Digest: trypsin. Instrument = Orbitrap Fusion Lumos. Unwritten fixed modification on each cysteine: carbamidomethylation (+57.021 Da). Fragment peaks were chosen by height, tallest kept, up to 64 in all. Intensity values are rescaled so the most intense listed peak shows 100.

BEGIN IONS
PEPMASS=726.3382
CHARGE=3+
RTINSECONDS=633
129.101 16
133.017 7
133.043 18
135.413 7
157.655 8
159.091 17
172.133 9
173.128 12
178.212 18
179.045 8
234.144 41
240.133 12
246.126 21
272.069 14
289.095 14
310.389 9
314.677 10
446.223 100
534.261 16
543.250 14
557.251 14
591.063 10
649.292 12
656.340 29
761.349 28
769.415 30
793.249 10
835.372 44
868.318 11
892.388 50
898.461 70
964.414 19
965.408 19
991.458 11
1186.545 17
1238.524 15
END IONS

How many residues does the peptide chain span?
18 residues in total.

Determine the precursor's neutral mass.
By the relation M = (m/z − 1.00728) × 3, M is 2175.993 Da.

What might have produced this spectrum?
#1 AGREEILECQVMWEPDSK	0.99

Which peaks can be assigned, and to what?
446.223 -> y4; 898.461 -> b8; 892.388 -> y7; 234.144 -> y2; 769.415 -> b7; 656.340 -> b6; 761.349 -> y6; 133.043 -> imm C(cam); 1186.545 -> b10; 159.091 -> imm W; 129.101 -> y1-H2O; 557.251 -> y5-H2O; 289.095 -> internal CQ; 543.250 -> b5; 991.458 -> y8